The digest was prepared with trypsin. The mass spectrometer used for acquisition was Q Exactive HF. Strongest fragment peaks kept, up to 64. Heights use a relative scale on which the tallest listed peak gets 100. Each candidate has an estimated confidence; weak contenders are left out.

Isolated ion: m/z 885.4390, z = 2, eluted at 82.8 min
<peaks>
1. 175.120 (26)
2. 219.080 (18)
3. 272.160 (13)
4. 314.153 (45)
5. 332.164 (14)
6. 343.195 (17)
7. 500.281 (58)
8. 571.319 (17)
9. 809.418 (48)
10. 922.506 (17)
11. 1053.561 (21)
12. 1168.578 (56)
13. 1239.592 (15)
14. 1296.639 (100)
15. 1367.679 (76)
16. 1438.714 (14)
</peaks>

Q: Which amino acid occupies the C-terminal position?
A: Arginine, i.e. R.

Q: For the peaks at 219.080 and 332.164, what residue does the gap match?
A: They sit 113.084 apart, and that matches leucine or isoleucine (L/I) (residue mass 113.084).

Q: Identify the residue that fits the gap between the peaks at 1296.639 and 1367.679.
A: Between the peaks lies a gap of 71.040, matching alanine (A), for which the residue mass is 71.037.

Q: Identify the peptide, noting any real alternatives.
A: MSLAAGADMITHAPLDR
Confidence: 99%

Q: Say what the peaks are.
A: y1 175.12 | y4 500.28 | y5 571.32 | y7 809.42 | y8 922.51 | y9 1053.56 | y10 1168.58 | y11 1239.59 | y12 1296.64 | y13 1367.68 | y14 1438.71 | b2 219.08 | b3 332.16 | b3-H2O 314.15 | internal SLA 272.16 | internal SLAA 343.20

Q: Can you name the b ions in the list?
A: b2 and b3.

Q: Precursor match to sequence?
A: The theoretical m/z is 885.4373, which gives an error of +1.9 ppm.